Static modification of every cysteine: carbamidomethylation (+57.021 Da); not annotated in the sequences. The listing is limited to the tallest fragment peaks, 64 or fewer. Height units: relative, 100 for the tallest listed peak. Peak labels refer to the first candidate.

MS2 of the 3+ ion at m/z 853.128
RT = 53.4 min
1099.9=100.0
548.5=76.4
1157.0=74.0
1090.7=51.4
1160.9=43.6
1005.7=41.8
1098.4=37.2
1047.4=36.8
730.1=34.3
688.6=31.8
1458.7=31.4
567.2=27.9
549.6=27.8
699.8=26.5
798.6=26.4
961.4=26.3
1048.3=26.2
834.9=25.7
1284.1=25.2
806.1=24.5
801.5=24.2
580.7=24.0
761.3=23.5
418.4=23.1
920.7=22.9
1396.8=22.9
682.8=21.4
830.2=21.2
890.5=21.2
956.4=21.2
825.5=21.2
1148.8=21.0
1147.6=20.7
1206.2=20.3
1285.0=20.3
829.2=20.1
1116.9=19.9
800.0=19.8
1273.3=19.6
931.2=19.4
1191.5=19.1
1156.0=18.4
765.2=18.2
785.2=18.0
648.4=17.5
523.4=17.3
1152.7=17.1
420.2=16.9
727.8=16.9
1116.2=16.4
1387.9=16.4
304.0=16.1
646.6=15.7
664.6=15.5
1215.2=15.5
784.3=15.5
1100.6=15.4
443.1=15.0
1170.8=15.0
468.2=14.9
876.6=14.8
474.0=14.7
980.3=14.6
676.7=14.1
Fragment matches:
580.7 b9++
730.1 b12++
761.3 y7
798.6 b13++
806.1 b6
956.4 b16++
961.4 y9
1047.4 b8
1048.3 b8 M+1
1090.7 b19-H2O++
1098.4 y10
1099.9 b19++
1156.0 b20++
1396.8 y13
1458.7 b12
Candidate peptides:
1) RLYDEEIQILNAHISDTSVIVK with an M+1 precursor [likely, 65%]
2) RLYDEEIQILN(+0.98)AHISDTSVIVK [long shot, 15%]

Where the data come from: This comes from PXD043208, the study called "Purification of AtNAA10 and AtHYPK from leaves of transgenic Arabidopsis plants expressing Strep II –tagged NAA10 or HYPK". This one is from Arabidopsis thaliana. Proteolytic enzyme: trypsin. Data were collected with CID fragmentation on Q Exactive HF. The fragment scans are low resolution (about ±0.5 m/z).